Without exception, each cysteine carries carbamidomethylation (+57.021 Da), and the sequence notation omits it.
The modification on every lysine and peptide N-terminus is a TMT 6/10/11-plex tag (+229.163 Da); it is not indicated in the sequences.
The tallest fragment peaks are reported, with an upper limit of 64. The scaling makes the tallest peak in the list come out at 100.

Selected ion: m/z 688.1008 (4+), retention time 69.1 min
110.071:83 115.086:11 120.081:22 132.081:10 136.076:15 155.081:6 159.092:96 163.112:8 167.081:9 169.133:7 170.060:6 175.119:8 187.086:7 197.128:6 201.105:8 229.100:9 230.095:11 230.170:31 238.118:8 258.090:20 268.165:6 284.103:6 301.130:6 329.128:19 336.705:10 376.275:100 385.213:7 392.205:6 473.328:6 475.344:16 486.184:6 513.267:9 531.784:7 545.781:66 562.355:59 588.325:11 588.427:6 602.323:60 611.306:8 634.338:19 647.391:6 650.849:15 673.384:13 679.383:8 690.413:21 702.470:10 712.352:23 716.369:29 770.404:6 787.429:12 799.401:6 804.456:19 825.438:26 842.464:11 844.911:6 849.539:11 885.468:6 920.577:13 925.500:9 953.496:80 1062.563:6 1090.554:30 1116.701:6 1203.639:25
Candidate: MSYTLQHLPMPCAWNQWK (confidence 99%)
Error: -0.1 ppm | Matched intensity: 75% | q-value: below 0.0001 | Protein: Glycine N-acyltransferase (Glyat, Q91XE0) | Protein's organism: Mus musculus | Precursor neutral mass: 2748.374 Da | Residues whose order the peaks leave open: M1-Y3, P11-C12, A13-W14
Annotation: {"376.275": "y1", "159.092": "imm. W", "110.071": "imm. H", "953.496": "b6", "545.781": "b7^2", "602.323": "b8^2", "562.355": "y2", "230.170": "cleaved tag", "1090.554": "b7", "716.369": "b10^2", "825.438": "b5", "1203.639": "b8", "712.352": "b4", "690.413": "y3", "258.090": "int PC", "804.456": "y4", "329.128": "int PCA", "136.076": "imm. Y", "650.849": "b9^2", "673.384": "y3-NH3", "787.429": "y4-NH3", "230.095": "int PC-CO", "229.100": "int PM", "925.500": "a6", "201.105": "int PM-CO", "611.306": "b3", "844.911": "b12^2", "1062.563": "a7", "486.184": "int PMPC", "301.130": "int WN"}

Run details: Species sampled: Mus musculus. The sample: strain: C57BL/6N; sex: male and female mixed in TMT set. Enzymatic digestion was performed using trypsin. How were the spectra acquired? On Orbitrap Exploris 240, using HCD.